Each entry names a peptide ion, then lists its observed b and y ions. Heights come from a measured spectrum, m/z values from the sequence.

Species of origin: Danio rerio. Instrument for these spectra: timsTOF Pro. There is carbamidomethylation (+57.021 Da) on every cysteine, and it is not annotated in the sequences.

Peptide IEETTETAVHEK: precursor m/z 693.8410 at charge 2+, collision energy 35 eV
243.13:999 "b2"
276.16:257 "y2"
372.18:441 "b3"
413.21:150 "y3"
473.22:262 "b4"
512.28:126 "y4"
583.32:199 "y5"
684.37:175 "y6"
703.31:126 "b6"
813.41:87 "y7"
875.40:112 "b8"
914.46:131 "y8"
1015.51:112 "y9"
1144.55:97 "y10"
1273.59:44 "y11"

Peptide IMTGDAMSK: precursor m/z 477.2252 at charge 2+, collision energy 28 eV
234.14:45 "y2"
245.13:54 "b2"
346.18:178 "b3"
365.19:391 "y3"
436.22:406 "y4"
551.25:425 "y5"
589.27:188 "b6"
608.27:287 "y6"
709.32:999 "y7"
720.31:153 "b7"
840.36:396 "y8"

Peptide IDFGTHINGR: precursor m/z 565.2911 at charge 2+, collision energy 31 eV
229.12:724 "b2"
346.18:767 "y3"
459.27:709 "y4"
534.26:637 "b5"
596.33:999 "y5"
671.31:232 "b6"
697.37:709 "y6"
754.40:130 "y7"
898.44:130 "b8"
901.46:680 "y8"
955.46:319 "b9"
1016.49:348 "y9"

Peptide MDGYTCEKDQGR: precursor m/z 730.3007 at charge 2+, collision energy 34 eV
247.07:870 "b2"
304.10:592 "b3"
360.20:999 "y3"
475.23:703 "y4"
603.32:574 "y5"
728.24:796 "b6"
732.36:204 "y6"
857.28:407 "b7"
892.39:351 "y7"
985.38:703 "b8"
993.44:389 "y8"
1100.40:166 "b9"

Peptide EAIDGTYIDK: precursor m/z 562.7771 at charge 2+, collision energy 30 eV
262.14:302 "y2"
314.17:135 "b3"
375.22:227 "y3"
429.20:81 "b4"
538.29:532 "y4"
639.33:153 "y5"
696.36:718 "y6"
750.33:33 "b7"
811.38:999 "y7"
924.47:395 "y8"
995.50:90 "y9"

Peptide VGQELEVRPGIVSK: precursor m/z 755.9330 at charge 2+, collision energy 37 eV
285.16:382 "b3"
333.21:417 "y3"
414.20:443 "b4"
527.28:252 "b5"
600.37:478 "y6"
656.33:96 "b6"
755.39:999 "b7"
756.47:191 "y7"
855.54:96 "y8"
911.49:252 "b8"
984.58:226 "y9"
1097.67:182 "y10"
1178.65:209 "b11"
1226.71:78 "y11"

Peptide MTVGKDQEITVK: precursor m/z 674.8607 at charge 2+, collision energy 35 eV
233.10:790 "b2"
246.18:59 "y2"
332.16:242 "b3"
347.23:914 "y3"
389.19:261 "b4"
460.31:353 "y4"
517.28:300 "b5"
589.36:464 "y5"
632.31:300 "b6"
717.41:725 "y6"
760.37:255 "b7"
832.44:895 "y7"
889.41:477 "b8"
960.54:248 "y8"
1002.49:313 "b9"
1017.56:999 "y9"
1103.54:248 "b10"
1116.63:170 "y10"
1202.61:124 "b11"
1217.67:242 "y11"

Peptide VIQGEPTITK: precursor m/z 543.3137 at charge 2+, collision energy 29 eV
213.16:194 "b2"
341.22:383 "b3"
361.24:312 "y3"
398.24:176 "b4"
462.29:172 "y4"
527.28:304 "b5"
559.34:999 "y5"
688.39:84 "y6"
725.38:40 "b7"
745.41:669 "y7"
873.47:400 "y8"
986.55:57 "y9"

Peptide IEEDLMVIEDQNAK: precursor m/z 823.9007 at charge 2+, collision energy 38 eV
332.19:482 "y3"
372.18:431 "b3"
460.25:999 "y4"
487.20:258 "b4"
575.28:740 "y5"
600.29:930 "b5"
704.32:448 "y6"
731.33:586 "b6"
817.41:190 "y7"
830.40:413 "b7"
916.47:396 "y8"
943.48:190 "b8"
1047.51:155 "y9"
1072.52:603 "b9"

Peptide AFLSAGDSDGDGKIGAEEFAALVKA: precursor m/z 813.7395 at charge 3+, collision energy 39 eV
219.11:387 "b2"
317.22:338 "y3"
332.20:451 "b3"
419.23:790 "b4"
430.30:250 "y4"
490.27:435 "b5"
501.34:81 "y5"
572.38:193 "y6"
662.31:193 "b7"
702.40:201 "y14²⁺"
719.45:72 "y7"
788.42:72 "y16²⁺"
796.37:620 "b17²⁺"
848.49:97 "y8"
860.89:314 "b18²⁺"
889.45:290 "y18²⁺"
946.97:330 "y19²⁺"
969.94:105 "b20²⁺"
975.48:451 "y20²⁺"
977.53:97 "y9"
1005.46:338 "b21²⁺"
1010.99:999 "y21²⁺"
1048.57:427 "y10"
1054.51:483 "y22²⁺"
1105.59:379 "y11"
1111.05:524 "y23²⁺"
1111.53:282 "b23²⁺"
1218.67:185 "y12"

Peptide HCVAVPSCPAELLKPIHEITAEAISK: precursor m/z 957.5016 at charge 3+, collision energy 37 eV
234.14:127 "y2"
298.10:999 "b2"
332.67:141 "b6²⁺"
347.23:136 "y3"
397.17:890 "b3"
418.27:404 "y4"
468.20:400 "b4"
540.24:109 "b10²⁺"
547.31:41 "y5"
567.27:963 "b5"
604.76:300 "b11²⁺"
618.35:45 "y6"
654.86:250 "y12²⁺"
661.30:191 "b12²⁺"
664.32:136 "b6"
717.85:209 "b13²⁺"
718.91:409 "y13²⁺"
719.39:218 "y7"
751.36:50 "b7"
775.45:218 "y14²⁺"
781.89:241 "b14²⁺"
830.42:195 "b15²⁺"
831.99:50 "y15²⁺"
832.48:145 "y8"
886.96:191 "b16²⁺"
896.51:204 "y16²⁺"
911.39:41 "b8"
955.49:145 "b17²⁺"
961.52:45 "y9"
980.56:50 "y18²⁺"
1020.01:177 "b18²⁺"
1060.57:173 "y19²⁺"
1098.58:168 "y10"
1152.62:291 "y21²⁺"
1162.60:195 "b21²⁺"
1202.15:164 "y22²⁺"
1208.52:45 "b11"
1211.66:91 "y11"
1237.67:223 "y23²⁺"
1262.64:191 "b23²⁺"
1287.20:191 "y24²⁺"
1308.72:95 "y12"
1321.60:109 "b12"
1434.69:118 "b13"

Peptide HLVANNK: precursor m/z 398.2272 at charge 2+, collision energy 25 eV
251.15:453 "b2"
261.16:999 "y2"
350.22:401 "b3"
375.20:263 "y3"
421.26:329 "b4"
446.24:513 "y4"
535.30:401 "b5"
545.30:611 "y5"
649.34:158 "b6"
658.39:197 "y6"

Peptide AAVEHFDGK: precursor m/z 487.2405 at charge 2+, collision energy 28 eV
204.13:194 "y2"
319.16:365 "y3"
371.19:246 "b4"
466.23:999 "y4"
508.25:358 "b5"
603.29:604 "y5"
655.32:164 "b6"
732.33:798 "y6"
770.35:418 "b7"
827.37:231 "b8"
831.40:507 "y7"
902.44:276 "y8"

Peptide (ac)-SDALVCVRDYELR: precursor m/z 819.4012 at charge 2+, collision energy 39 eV
288.20:999 "y2"
316.11:797 "b3"
429.20:460 "b4"
528.27:640 "b5"
580.31:494 "y4"
695.34:101 "y5"
1058.49:606 "b9"
1350.60:651 "b11"